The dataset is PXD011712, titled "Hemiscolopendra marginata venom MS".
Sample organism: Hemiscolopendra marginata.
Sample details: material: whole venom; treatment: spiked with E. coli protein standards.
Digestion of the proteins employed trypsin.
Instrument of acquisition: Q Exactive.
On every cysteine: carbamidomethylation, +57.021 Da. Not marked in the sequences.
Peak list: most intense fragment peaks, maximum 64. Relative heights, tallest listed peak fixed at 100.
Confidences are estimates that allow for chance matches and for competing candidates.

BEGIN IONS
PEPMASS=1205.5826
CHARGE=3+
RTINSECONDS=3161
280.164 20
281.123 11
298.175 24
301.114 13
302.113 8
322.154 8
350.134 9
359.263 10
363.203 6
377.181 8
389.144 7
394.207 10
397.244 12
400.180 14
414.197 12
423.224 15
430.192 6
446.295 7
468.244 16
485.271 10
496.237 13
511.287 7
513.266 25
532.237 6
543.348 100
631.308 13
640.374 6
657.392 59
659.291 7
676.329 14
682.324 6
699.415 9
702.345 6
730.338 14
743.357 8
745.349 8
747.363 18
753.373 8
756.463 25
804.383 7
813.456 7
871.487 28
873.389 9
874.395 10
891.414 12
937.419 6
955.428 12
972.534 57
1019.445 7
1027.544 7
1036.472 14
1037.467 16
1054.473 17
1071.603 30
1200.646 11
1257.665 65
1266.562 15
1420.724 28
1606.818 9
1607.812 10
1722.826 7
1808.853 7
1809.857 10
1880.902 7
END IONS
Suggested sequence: LGENVYAGSYPDPLSTAASDWYGEVTDVNPSIVK
Match confidence: 0.99
Mass error: +4.4 ppm
Explained intensity: 82%
Source protein: Cysteine-rich venom protein (A0A646QFR5)
Location: 103-136
Measured neutral mass: 3613.726 Da
Residues whose order the peaks leave open: L1-G2, E3-N4, P11-D12, P13-A18, S19-D20, I32-K34
Peaks accounted for: y5 543.348; y12 1257.665; y6 657.392; y9 972.534; y10 1071.603; y13 1420.724; y8 871.487; y7 756.463; b5 513.266; internal PLS 298.175; internal PLS-H2O 280.164; b7 747.363; b10 1054.473; b10-NH3 1037.467; b12 1266.562; internal PDPL 423.224; b6 676.329; internal GENV 400.180; b10-H2O 1036.472; b7-NH3 730.338; internal GEN 301.114; b5-NH3 496.237; b9 891.414; b4 414.197; internal PSIV 397.244; y11 1200.646; a5 485.271; y14 iso1 1607.812; y3 359.263; y16 iso1 1809.857; b9-NH3 874.395; y14 1606.818; internal YGE 350.134; internal DW 302.113; internal NVY 377.181; y32++ 1722.826; internal SDW 389.144; y16 1808.853; b8 804.383; y4 446.295; y13-NH3++ 702.345; internal TDVN 430.192; y6-NH3 640.374